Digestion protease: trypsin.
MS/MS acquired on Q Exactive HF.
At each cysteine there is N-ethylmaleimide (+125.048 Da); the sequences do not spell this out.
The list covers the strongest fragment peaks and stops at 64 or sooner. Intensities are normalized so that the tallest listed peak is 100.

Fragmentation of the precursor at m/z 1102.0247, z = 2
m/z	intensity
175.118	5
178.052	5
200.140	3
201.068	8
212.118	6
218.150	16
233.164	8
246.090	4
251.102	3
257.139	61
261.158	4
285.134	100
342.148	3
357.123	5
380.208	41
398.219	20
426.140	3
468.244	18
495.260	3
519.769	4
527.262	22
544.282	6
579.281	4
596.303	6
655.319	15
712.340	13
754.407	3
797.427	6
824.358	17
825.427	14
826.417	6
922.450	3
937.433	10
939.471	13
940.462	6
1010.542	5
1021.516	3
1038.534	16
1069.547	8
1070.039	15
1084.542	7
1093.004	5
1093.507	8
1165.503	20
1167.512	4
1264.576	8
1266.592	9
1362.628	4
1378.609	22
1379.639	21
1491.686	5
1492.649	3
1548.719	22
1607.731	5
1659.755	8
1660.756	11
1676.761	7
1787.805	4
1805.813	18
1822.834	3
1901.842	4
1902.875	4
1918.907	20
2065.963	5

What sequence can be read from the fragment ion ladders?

The precursor ion (m/z 1102.0247, charge 2+) has a neutral mass of 2202.035 Da.

y ions in order from the C-terminus, measured from water plus a proton (19.018):
y2 218.150: +199.132 = a gap, perhaps A + K
y4 468.244: +250.094 = a gap, perhaps S + Y
y5 596.303: +128.059 = Q
y6 824.358: +228.055 = C(+125.05)
y7 937.433: +113.075 = L/I
y8 1165.503: +228.070 = C(+125.05)
y9 1264.576: +99.073 = V
y10 1378.609: +114.033 = N
y11 1491.686: +113.077 = L/I
y12 1548.719: +57.033 = G
y13 1676.761: +128.042 = Q
y14 1805.813: +129.052 = E
y15 1918.907: +113.094 = L/I
y16 2065.963: +147.056 = F
Spacing between the final y ion and MH+: 137.08 = H

The b ladder begins at 1.007 (a proton) and is read from the N-terminus:
b2 285.134: +284.127 = a gap, perhaps F + H
b3 398.219: +113.085 = L/I
b4 527.262: +129.043 = E
b5 655.319: +128.057 = Q
b6 712.340: +57.021 = G
b7 825.427: +113.087 = L/I
b8 939.471: +114.044 = N
b9 1038.534: +99.063 = V
b10 1266.592: +228.058 = C(+125.05)
b12 1607.731: +341.139 = a gap, perhaps C(+125.05) + L/I
b14 1822.834: +215.103 = a gap, perhaps N + T, or Q + S
From the last b ion up to MH+ less water: 362.20 = residues left unassigned

Between the cleavages of b 1822.834 and y 468.244, by the precursor mass: 87.03 = S
Between the cleavages of b 1822.834 and y 218.150, by the precursor mass: 163.07 = Y

What the steps support is HFLEQGLNVCLCQSY<199.132>; they leave the rest open. L = Leu or Ile.

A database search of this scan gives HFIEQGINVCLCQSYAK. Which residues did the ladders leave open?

The gap of 199.132 is AK, calculated 199.132.
Its calculated mass is 2202.024 Da, and the precursor gives 2202.035.

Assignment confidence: 99%
Fragment assignments: 218.15 -> y2, 468.24 -> y4, 596.30 -> y5, 824.36 -> y6, 937.43 -> y7, 1165.50 -> y8, 1264.58 -> y9, 1378.61 -> y10, 1491.69 -> y11, 1548.72 -> y12, 1676.76 -> y13, 1805.81 -> y14, 1918.91 -> y15, 2065.96 -> y16, 285.13 -> b2, 398.22 -> b3, 527.26 -> b4, 655.32 -> b5, 712.34 -> b6, 825.43 -> b7, 939.47 -> b8, 1038.53 -> b9, 519.77 -> b9++, 1266.59 -> b10, 1607.73 -> b12, 1822.83 -> b14, 200.14 -> y2-H2O, 579.28 -> y5-NH3, 1659.76 -> y13-NH3, 1787.81 -> y14-H2O, 380.21 -> b3-H2O, 922.45 -> b8-NH3, 1021.52 -> b9-NH3, 257.14 -> a2, 797.43 -> a7, 1010.54 -> a9, 1093.00 -> precursor-H2O++, 1093.51 -> precursor-NH3++, 233.16 -> FI-CO internal, 251.10 -> SY internal, 261.16 -> FI internal, 342.15 -> CL internal, 357.12 -> CQ internal, 1660.76 -> y13-NH3 isotope